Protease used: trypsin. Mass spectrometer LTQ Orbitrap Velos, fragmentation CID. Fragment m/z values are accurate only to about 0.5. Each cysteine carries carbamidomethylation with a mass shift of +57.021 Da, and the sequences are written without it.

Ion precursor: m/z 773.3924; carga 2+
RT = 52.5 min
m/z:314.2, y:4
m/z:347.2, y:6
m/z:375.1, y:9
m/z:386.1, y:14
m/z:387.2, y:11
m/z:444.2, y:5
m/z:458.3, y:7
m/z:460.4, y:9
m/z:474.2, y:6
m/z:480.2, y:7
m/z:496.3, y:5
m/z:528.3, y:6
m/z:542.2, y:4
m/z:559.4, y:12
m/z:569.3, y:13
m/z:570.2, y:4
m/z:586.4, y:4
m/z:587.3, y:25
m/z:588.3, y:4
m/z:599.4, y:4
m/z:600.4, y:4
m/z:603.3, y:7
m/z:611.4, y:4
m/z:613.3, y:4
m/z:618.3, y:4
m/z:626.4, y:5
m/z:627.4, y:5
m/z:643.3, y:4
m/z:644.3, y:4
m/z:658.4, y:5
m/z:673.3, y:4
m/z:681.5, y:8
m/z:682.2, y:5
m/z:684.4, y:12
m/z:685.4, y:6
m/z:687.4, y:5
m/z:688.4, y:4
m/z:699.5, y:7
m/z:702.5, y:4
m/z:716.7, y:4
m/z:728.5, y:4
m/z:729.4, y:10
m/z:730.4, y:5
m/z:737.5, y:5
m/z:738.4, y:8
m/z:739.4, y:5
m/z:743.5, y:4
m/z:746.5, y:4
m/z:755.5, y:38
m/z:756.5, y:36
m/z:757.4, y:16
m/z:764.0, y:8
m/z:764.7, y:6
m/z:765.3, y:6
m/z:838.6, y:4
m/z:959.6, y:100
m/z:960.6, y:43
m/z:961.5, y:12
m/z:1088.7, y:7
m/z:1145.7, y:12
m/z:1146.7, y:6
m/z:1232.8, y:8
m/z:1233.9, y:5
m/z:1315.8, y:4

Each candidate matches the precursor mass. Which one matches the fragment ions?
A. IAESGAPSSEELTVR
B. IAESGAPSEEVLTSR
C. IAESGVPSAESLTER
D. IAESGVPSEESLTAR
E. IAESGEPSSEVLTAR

IAESGEPSSEVLTAR, choice E. b and y ions with a match: 11 for A, 9 for B, 7 for C, 9 for D and 15 for E.

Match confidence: 0.99
Fragment assignments:
  314.2 b3+
  347.2 y3+
  458.3 b5+
  460.4 y4+
  559.4 y5+ or a6+
  569.3 b6-H2O+
  570.2 b6-H2O+ iso1
  587.3 b6+
  588.3 b6+ iso1
  681.5 y13++
  684.4 b7+
  685.4 b7+ iso1
  688.4 y6+
  743.5 a8+
  959.6 y9+
  960.6 y9+ iso1
  1088.7 y10+
  1145.7 y11+
  1146.7 y11+ iso1
  1232.8 y12+
  1233.9 y12+ iso1